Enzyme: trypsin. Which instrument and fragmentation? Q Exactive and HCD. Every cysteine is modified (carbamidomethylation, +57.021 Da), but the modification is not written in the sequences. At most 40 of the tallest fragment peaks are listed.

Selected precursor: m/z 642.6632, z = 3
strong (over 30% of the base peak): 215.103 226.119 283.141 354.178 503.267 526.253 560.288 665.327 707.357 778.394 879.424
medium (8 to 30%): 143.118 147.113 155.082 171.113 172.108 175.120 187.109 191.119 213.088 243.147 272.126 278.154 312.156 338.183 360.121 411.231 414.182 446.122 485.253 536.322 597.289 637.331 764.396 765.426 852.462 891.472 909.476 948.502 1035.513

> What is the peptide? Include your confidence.
GPQAPDVVDVGLAFGPQMK
ID confidence: secure

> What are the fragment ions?
147.113 y1, 278.154 y2, 503.267 y4, 560.288 y5, 707.357 y6, 778.394 y7, 891.472 y8, 948.502 y9, 155.082 b2, 283.141 b3, 354.178 b4, 665.327 b7, 764.396 b8, 879.424 b9, 1035.513 b11, 485.253 y4-18, 637.331 a7, 143.118 int GL-28, 171.113 int GL, 187.109 int DV-28, 213.088 int PD, 215.103 int DV, 226.119 int PQ, 272.126 int DVG, 312.156 int PDV, 414.182 int GPQM, 526.253 int PDVVD

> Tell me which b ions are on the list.
b2, b3, b4, b7, b8, b9 and b11.

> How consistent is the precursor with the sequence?
Theory gives m/z 642.6645; the error is then -2.0 ppm.